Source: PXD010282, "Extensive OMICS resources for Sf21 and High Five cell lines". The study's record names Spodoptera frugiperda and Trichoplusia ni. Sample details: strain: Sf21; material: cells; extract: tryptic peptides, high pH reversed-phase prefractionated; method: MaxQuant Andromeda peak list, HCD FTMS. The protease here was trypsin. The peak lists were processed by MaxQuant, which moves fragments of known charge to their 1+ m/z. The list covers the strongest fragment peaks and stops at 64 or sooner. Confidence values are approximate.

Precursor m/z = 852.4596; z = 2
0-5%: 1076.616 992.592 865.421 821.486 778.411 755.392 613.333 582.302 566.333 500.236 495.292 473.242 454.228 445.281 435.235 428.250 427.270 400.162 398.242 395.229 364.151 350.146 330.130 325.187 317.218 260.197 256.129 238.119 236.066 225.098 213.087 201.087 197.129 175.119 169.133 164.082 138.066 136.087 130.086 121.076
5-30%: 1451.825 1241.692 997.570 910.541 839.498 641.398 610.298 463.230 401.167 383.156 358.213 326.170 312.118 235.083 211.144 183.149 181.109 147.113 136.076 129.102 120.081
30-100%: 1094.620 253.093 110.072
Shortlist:
1. HDPIFPSAPTPVQGLK | firm
Mods: none
Chemical formula: C79H122N20O22
Monoisotopic mass: 1702.9043 Da
Bonds covered: 12 of 15
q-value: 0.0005
From protein: Uncharacterized protein DDB_G0283357 isoform X1 (LOC118280276, A0A9R0E345)
Organism: Spodoptera frugiperda
Precursor neutral mass: 1702.905 Da
Order taken from the database: H1-D2, P9-T10, P11-V12
Peaks accounted for: Imm-H 110.072, Imm-F 120.081, y1-18 129.102, y1-17 130.086, y1 147.113, internal PV-28 169.133, internal PI-28 183.149, internal PV 197.129, internal PI 211.144, internal DP 213.087, a2 225.098, b2-18 235.083, internal PSA-18 238.119, b2 253.093, internal PSA 256.129, y2 260.197, y3 317.218, internal PVQ 325.187, internal DPI 326.170, b3 350.146, internal PIF 358.213, internal PTPV 395.229, internal VQGL 398.242, y4-18 427.270, y4-17 428.250, a4 435.235, y4 445.281, internal PSAPT 454.228, b4 463.230, internal DPIF 473.242, internal PVQGL 495.292, a5 582.302, b5 610.298, internal PIFPSA 613.333, y6 641.398, y8-18 821.486, y8 839.498, b8 865.421, y9 910.541, y10 997.570, y11-18 1076.616, y11 1094.620, y12 1241.692, y14 1451.825